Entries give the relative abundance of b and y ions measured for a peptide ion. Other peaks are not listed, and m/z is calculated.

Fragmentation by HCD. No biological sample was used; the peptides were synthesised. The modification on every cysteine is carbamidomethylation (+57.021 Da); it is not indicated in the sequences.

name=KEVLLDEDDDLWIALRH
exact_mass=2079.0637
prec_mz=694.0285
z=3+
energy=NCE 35
156.077 | 587 "y1";
248.653 | 28 "y4++";
258.145 | 65 "b2";
305.195 | 56 "y5++";
312.178 | 109 "y2";
357.213 | 111 "b3";
398.235 | 69 "y6++";
425.262 | 226 "y3";
470.297 | 146 "b4";
496.299 | 999 "y4";
512.290 | 13 "y8++";
569.804 | 14 "y9++";
583.381 | 170 "b5";
586.770 | 15 "b10++";
609.383 | 932 "y5";
698.408 | 108 "b6";
736.351 | 14 "b12++";
749.352 | 27 "y12++";
795.462 | 520 "y6";
805.894 | 39 "y13++";
827.451 | 48 "b7";
862.436 | 18 "y14++";
908.547 | 62 "y7";
942.478 | 42 "b8";
1023.573 | 44 "y8";
1057.505 | 43 "b9";
1138.600 | 38 "y9";
1172.532 | 271 "b10";
1253.627 | 25 "y10";
1285.616 | 134 "b11";
1471.695 | 12 "b12"
END

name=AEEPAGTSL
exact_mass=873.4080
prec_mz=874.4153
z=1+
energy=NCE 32
201.087 | 249 "b2";
219.134 | 92 "y2";
320.182 | 18 "y3";
330.130 | 142 "b3";
377.203 | 34 "y4";
427.182 | 62 "b4";
448.240 | 29 "y5";
498.219 | 66 "b5";
545.293 | 999 "y6";
555.241 | 70 "b6";
656.289 | 115 "b7";
674.336 | 45 "y7";
743.321 | 29 "b8"
END

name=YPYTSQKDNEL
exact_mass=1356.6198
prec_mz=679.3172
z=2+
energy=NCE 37
132.102 | 150 "y1";
261.123 | 999 "b2";
424.187 | 198 "b3";
467.727 | 51 "y8++";
490.214 | 19 "y4";
492.227 | 46 "b8++";
525.234 | 107 "b4";
549.249 | 24 "b9++";
549.259 | 24 "y9++";
597.786 | 74 "y10++";
612.266 | 28 "b5";
618.309 | 423 "y5";
740.325 | 75 "b6";
746.368 | 85 "y6";
833.400 | 262 "y7";
934.448 | 413 "y8";
983.447 | 52 "b8";
1097.490 | 280 "b9";
1097.511 | 280 "y9";
1194.564 | 47 "y10"
END

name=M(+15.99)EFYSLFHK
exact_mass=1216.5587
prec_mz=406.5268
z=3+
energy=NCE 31
142.589 | 32 "y2++";
147.113 | 185 "y1";
216.124 | 130 "y3++";
272.666 | 73 "y4++";
277.085 | 309 "b2";
284.172 | 824 "y2";
316.182 | 124 "y5++";
397.713 | 173 "y6++";
424.154 | 459 "b3";
431.240 | 999 "y3";
471.248 | 15 "y7++";
544.324 | 337 "y4";
587.217 | 42 "b4";
631.356 | 681 "y5";
794.420 | 183 "y6"
END

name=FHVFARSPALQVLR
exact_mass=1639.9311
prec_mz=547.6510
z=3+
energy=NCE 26
175.119 | 22 "y1";
285.135 | 372 "b2";
314.711 | 4 "y5++";
384.203 | 113 "b3";
387.271 | 5 "y3";
398.756 | 5 "y7++";
423.224 | 4 "b7++";
507.269 | 6 "b9++";
515.330 | 21 "y4";
520.322 | 6 "y9++";
531.271 | 5 "b4";
555.841 | 48 "y10++";
563.811 | 5 "b10++";
627.841 | 18 "b11++";
629.375 | 417 "y11++";
677.375 | 6 "b12++";
678.909 | 999 "y12++";
747.439 | 27 "y13++";
796.504 | 13 "y7";
883.536 | 7 "y8"
END

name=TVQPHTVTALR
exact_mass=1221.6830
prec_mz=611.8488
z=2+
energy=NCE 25
175.119 | 37 "y1";
201.123 | 209 "b2";
329.182 | 320 "b3";
359.240 | 9 "y3";
399.235 | 125 "y7++";
447.761 | 554 "y8++";
460.288 | 36 "y4";
511.791 | 380 "y9++";
559.356 | 48 "y5";
561.325 | 56 "y10++";
563.294 | 27 "b5";
660.404 | 111 "y6";
664.341 | 16 "b6";
763.410 | 19 "b7";
797.463 | 83 "y7";
894.516 | 999 "y8";
1022.574 | 143 "y9";
1048.579 | 13 "b10"
END

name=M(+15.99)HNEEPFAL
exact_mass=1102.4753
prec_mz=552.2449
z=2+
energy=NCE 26
132.102 | 379 "y1";
203.139 | 616 "y2";
285.102 | 69 "b2";
329.118 | 59 "b5++";
350.207 | 27 "y3";
377.645 | 806 "b6++";
399.145 | 40 "b3";
447.260 | 255 "y4";
451.179 | 280 "b7++";
486.698 | 542 "b8++";
528.187 | 111 "b4";
657.230 | 978 "b5";
754.282 | 165 "b6";
901.351 | 999 "b7";
972.388 | 493 "b8"
END

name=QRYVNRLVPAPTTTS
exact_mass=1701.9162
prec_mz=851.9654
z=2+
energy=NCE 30
285.167 | 298 "b2";
506.246 | 999 "y5";
515.301 | 179 "b8++";
547.299 | 154 "b4";
599.346 | 315 "b10++";
674.336 | 999 "y7";
698.396 | 170 "b12++";
748.920 | 172 "b13++";
799.444 | 655 "b14++";
1029.595 | 148 "b8";
1418.764 | 357 "y13"
END

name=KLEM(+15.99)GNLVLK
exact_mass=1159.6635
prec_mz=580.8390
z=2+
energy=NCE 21
147.113 | 405 "y1";
242.186 | 267 "b2";
260.197 | 800 "y2";
371.229 | 241 "b3";
451.244 | 97 "b8++";
516.792 | 242 "y9++";
790.449 | 277 "y7";
901.481 | 999 "b8";
919.492 | 504 "y8";
1014.565 | 627 "b9";
1032.576 | 793 "y9"
END

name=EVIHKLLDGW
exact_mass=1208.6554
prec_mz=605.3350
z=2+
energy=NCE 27
205.097 | 489 "y1";
229.118 | 531 "b2";
262.119 | 448 "y2";
342.202 | 79 "b3";
360.724 | 8 "b6++";
377.146 | 169 "y3";
417.266 | 15 "b7++";
434.737 | 539 "y7++";
474.779 | 165 "b8++";
479.261 | 167 "b4";
490.230 | 83 "y4";
491.279 | 999 "y8++";
503.290 | 119 "b9++";
540.814 | 145 "y9++";
603.314 | 80 "y5";
607.356 | 222 "b5";
720.440 | 255 "b6";
731.409 | 476 "y6";
833.524 | 194 "b7";
868.468 | 692 "y7";
948.551 | 175 "b8";
981.552 | 335 "y8";
1005.573 | 94 "b9";
1080.620 | 10 "y9"
END

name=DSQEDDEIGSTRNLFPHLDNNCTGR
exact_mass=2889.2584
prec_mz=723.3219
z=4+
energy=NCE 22
203.066 | 116 "b2";
331.125 | 58 "b3";
460.167 | 76 "b4";
592.267 | 35 "y10++";
653.646 | 225 "y17+++";
691.341 | 183 "y18+++";
734.355 | 90 "y19+++";
772.698 | 138 "y20+++";
811.040 | 511 "y21+++";
854.054 | 822 "y22+++";
854.376 | 999 "b15++";
896.740 | 234 "y23+++"
END

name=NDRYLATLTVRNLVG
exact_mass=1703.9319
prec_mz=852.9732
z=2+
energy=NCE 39
230.077 | 397 "b2";
386.178 | 512 "b3";
652.359 | 506 "b11++";
709.381 | 247 "b12++";
733.363 | 228 "b6";
738.438 | 999 "y13++";
758.452 | 220 "y7";
834.410 | 383 "b7";
947.495 | 332 "b8";
972.584 | 231 "y9";
1043.621 | 875 "y10";
1048.542 | 340 "b9";
1156.705 | 372 "y11";
1319.768 | 373 "y12"
END

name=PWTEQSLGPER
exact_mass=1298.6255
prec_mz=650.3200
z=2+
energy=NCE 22
175.119 | 67 "y1";
284.139 | 593 "b2";
385.187 | 121 "b3";
401.214 | 96 "y3";
458.230 | 350 "y8++";
458.236 | 350 "y4";
514.230 | 99 "b4";
571.320 | 106 "y5";
601.794 | 145 "y10++";
642.288 | 127 "b5";
658.352 | 211 "y6";
729.320 | 45 "b6";
786.410 | 185 "y7";
842.404 | 106 "b7";
899.426 | 51 "b8";
915.453 | 224 "y8";
1016.501 | 999 "y9";
1125.521 | 43 "b10";
1202.580 | 117 "y10"
END

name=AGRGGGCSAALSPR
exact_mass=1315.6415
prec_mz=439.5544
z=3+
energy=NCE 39
129.066 | 156 "b2";
175.119 | 667 "y1";
272.166 | 245 "y5++";
272.172 | 245 "y2";
359.204 | 527 "y3";
399.210 | 97 "b5";
456.231 | 337 "b6";
472.288 | 565 "y4";
543.325 | 999 "y5";
614.362 | 213 "y6";
616.262 | 148 "b7";
701.394 | 160 "y7";
703.294 | 118 "b8"
END